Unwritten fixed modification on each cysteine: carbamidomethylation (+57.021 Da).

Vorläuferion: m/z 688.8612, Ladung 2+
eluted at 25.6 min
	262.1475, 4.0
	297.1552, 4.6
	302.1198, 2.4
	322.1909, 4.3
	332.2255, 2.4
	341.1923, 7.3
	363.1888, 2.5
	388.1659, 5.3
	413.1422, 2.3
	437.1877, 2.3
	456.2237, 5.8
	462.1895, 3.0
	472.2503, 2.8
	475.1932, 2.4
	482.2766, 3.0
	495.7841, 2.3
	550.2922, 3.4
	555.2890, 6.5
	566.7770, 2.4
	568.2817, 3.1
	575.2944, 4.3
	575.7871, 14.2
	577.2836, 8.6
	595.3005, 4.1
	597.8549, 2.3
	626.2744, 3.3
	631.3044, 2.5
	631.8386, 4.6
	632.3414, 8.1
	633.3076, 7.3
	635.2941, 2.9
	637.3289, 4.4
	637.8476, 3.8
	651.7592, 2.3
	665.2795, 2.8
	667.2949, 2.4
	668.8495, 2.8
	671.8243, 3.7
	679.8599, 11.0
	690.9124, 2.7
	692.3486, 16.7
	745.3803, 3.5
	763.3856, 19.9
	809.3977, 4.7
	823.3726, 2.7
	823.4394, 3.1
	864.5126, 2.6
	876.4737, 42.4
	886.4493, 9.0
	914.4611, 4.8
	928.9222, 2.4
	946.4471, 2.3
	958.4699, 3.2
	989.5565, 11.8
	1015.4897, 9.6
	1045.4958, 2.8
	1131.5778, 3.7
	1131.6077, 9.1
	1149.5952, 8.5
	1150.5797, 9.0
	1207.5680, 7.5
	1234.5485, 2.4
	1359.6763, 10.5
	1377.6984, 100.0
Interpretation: NICILAHVDHGK (confident, 99%)
Modifications: only the fixed ones; Formula: C59H97N19O17S; Error: +3.5 ppm; Matched intensity: 34%; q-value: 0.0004
Assignments: y3 at 341.1923 | y4 at 456.2237 | y5 at 555.2890 | y6 at 692.3486 | y7 at 763.3856 | y8 at 876.4737 | y9 at 989.5565 | y10 at 1149.5952 | y10^2 at 575.2944 | y11^2 at 631.8386 | b3 at 388.1659 | y7-18 at 745.3803 | y10-18 at 1131.5778 | y10-17^2 at 566.7770 | precursor-18^2 at 679.8599 | int LAH at 322.1909

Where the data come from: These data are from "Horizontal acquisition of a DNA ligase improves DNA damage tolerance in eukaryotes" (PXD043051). The sample is from Adineta vaga. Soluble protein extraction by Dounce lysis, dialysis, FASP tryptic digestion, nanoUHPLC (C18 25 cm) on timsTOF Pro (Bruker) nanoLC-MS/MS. Experimental condition: material: whole animal soluble protein extract. The sample was digested using trypsin. Instrument for these spectra: timsTOF Pro.